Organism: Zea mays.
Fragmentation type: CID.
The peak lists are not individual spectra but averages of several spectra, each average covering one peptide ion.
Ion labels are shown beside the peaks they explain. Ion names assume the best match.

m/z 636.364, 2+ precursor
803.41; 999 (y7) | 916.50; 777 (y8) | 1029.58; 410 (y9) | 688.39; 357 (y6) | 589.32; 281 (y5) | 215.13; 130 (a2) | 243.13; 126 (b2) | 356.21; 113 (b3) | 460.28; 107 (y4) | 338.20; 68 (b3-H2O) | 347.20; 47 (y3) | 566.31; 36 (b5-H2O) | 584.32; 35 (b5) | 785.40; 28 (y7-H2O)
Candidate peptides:
#1 EIIIDVELATR (confidence 0.99)
Mods: none
Cleavages seen: 7 of 10